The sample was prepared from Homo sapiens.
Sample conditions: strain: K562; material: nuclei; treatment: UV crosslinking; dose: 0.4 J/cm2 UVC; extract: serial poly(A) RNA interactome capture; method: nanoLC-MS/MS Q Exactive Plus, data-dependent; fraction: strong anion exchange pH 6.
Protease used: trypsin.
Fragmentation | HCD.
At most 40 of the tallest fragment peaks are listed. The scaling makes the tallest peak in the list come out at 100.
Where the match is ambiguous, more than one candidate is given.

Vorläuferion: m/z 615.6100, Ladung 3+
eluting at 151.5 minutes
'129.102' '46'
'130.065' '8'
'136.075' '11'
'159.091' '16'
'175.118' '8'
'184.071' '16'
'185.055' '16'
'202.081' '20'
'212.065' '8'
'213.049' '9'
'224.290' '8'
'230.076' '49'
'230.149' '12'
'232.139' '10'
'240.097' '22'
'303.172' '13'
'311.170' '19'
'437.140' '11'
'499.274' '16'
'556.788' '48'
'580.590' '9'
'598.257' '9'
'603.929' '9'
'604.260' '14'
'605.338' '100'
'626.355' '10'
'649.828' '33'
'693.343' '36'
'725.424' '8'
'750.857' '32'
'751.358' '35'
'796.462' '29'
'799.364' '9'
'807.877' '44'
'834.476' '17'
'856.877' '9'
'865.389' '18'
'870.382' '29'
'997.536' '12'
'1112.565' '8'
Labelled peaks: y1 +R (175.12); y2 +G (232.14); y5 +PYL (605.34); y5(2+) (303.17); y7 +TK (834.48); y8 +Y (997.54); y8(2+) (499.27); y9 +D (1112.57); y9(2+) (556.79); y10(2+) +W (649.83); y11(2+) +S (693.34); y12(2+) +D (750.86); y13(2+) +N (807.88); y14(2+) +D (865.39); b2 +ND (230.08); y13-NH3(2+) (799.36); y14-NH3(2+) (856.88); b2-H2O (212.07); b2-NH3 (213.05); a2 (202.08); int. TK (230.15); Imm-Y (136.08); Imm-W (159.09); y12(2+) 13C (751.36)
Candidates, best first:
1. NDNDSWDYTKPYLGR at M+1, probability 90%
Chemical formula: C81H114N22O28
Explained intensity: 69%
Protein's organism: Homo sapiens
Measured neutral mass: 1843.808 Da (M+1 peak)
Residues the ladder does not order: T9-K10, P11-L13